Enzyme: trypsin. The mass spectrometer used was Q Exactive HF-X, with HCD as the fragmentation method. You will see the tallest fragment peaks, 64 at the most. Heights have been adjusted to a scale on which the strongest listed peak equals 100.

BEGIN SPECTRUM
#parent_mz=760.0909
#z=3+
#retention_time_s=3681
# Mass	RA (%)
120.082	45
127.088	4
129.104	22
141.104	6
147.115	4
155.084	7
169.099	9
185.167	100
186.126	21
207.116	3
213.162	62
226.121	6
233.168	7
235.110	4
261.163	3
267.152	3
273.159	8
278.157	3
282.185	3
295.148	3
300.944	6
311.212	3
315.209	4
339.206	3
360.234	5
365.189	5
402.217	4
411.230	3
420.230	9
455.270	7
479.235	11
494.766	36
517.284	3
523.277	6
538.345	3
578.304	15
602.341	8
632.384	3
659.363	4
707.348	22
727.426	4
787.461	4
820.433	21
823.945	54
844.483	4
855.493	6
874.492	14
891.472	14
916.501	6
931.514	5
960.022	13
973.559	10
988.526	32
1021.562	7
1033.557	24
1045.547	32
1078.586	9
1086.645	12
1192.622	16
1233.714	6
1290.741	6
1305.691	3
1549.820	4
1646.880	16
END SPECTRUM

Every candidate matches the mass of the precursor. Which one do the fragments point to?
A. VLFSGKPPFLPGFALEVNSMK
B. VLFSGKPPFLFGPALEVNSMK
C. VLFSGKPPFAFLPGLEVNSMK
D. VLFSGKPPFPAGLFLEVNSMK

Answer: B

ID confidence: secure, 99%
Assigned peaks: 120.082 (immonium F); 127.088 (internal GP-CO); 129.104 (y1-H2O); 141.104 (internal PA-CO); 147.115 (y1); 155.084 (internal GP); 169.099 (internal PA); 185.167 (a2); 186.126 (internal GK); 207.116 (internal FS-CO); 213.162 (b2); 226.121 (internal GPA); 233.168 (internal LF-CO); 235.110 (internal FS); 261.163 (internal LF); 273.159 (internal SGK); 278.157 (y2); 282.185 (internal PAL); 339.206 (internal GPAL); 360.234 (b3); 365.189 (y3); 411.230 (internal PALE); 420.230 (internal FSGK); 455.270 (internal PPFL); 479.235 (y4); 494.766 (y9++); 523.277 (y10++); 578.304 (y5); 602.341 (internal PPFLF); 632.384 (b6); 659.363 (internal PPFLFG); 707.348 (y6); 820.433 (y7); 823.945 (y15++); 891.472 (y8); 916.501 (y17++); 960.022 (y18++); 973.559 (b9); 988.526 (y9); 1033.557 (y19++); 1045.547 (y10); 1086.645 (b10); 1192.622 (y11); 1233.714 (b11); 1290.741 (b12); 1549.820 (y14); 1646.880 (y15)